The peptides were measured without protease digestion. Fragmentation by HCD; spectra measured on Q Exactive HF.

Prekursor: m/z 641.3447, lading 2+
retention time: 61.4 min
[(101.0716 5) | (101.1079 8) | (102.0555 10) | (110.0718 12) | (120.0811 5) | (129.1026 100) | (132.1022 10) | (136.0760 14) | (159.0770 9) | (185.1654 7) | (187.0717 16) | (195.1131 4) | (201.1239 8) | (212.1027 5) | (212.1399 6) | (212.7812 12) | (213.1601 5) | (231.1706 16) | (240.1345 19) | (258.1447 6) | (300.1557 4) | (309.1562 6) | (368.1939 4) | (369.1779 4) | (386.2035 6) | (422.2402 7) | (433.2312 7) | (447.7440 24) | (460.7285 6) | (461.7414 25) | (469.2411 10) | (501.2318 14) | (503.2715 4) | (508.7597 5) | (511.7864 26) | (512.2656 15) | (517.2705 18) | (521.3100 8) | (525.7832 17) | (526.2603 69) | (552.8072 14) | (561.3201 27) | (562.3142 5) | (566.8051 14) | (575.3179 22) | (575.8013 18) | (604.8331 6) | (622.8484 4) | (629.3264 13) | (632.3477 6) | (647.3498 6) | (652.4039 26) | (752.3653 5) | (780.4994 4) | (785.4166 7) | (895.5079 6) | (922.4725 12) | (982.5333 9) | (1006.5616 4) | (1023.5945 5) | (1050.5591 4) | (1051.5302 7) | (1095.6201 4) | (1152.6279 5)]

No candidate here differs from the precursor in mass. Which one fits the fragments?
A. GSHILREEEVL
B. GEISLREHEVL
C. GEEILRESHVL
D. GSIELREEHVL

Final answer: B, GEISLREHEVL.

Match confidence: firm, 99%
Interpreted peaks: 102.0555 is immonium E, 110.0718 is immonium H, 132.1022 is y1, 159.0770 is a2, 187.0717 is b2, 213.1601 is y2-H2O, 231.1706 is y2, 300.1557 is b3, 369.1779 is b4-H2O, 461.7414 is b8++, 526.2603 is b9++, 575.8013 is b10++, 785.4166 is b7, 895.5079 is y7, 922.4725 is b8, 982.5333 is y8, 1095.6201 is y9
Another precursor seems to contribute: KEQDKPPNLVL (2+, m/z 640.87): 258.1447 is b2, 386.2035 is b3, 501.2318 is b4, 629.3264 is b5, 652.4039 is y6, 780.4994 is y7, 1050.5591 is b9, 1152.6279 is y10